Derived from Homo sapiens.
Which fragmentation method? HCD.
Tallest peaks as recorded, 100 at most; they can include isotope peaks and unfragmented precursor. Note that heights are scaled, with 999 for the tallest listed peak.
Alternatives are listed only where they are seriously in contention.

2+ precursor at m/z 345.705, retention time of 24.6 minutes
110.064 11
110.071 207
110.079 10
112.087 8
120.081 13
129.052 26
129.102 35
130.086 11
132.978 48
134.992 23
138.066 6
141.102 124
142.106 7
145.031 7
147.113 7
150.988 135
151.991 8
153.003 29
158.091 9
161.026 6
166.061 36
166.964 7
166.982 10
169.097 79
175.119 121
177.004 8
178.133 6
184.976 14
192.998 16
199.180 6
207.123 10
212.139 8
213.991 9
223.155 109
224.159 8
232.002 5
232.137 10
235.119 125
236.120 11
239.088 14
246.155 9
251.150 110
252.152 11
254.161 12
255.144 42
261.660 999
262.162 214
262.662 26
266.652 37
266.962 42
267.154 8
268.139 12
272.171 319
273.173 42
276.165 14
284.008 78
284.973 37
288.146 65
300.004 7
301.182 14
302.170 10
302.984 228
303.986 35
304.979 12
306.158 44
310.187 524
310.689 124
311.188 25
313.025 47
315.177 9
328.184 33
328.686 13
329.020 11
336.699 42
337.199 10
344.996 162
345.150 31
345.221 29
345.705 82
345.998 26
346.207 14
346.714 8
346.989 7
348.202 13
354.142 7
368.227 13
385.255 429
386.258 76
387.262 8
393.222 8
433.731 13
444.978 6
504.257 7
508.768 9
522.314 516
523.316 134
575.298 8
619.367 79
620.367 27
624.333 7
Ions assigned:
ion	m/z
immonium H	110.071
immonium R-NH3	112.087
a2	141.102
a2 13C	142.106
y1-NH3	158.091
b2	169.097
y1	175.119
internal PH-CO	207.123
internal HL-CO	223.155
internal HL-CO 13C	224.159
internal PH	235.119
internal PH 13C	236.120
internal HL	251.150
internal HL 13C	252.152
y2-H2O	254.161
y2-NH3	255.144
y4^2	261.660
y4^2 13C	262.162
y4^2 13C2	262.662
y2	272.171
y2 13C	273.173
b3-H2O	288.146
b3	306.158
y5^2	310.187
y5^2 13C	310.689
y5^2 13C2	311.188
p-H2O^2	336.699
p-H2O^2 13C	337.199
p^2	345.705
p^2 13C	346.207
internal PHL	348.202
y3-NH3	368.227
y3	385.255
y3 13C	386.258
y3 13C2	387.262
y4	522.314
y4 13C	523.316
y5	619.367
y5 13C	620.367
Best match: APHLPR
Certainty: 98%
Formula: C31H51N11O7
Calculated mass: 689.3973 Da
Share of listed intensity explained: 76%
Residues the ladder does not order: none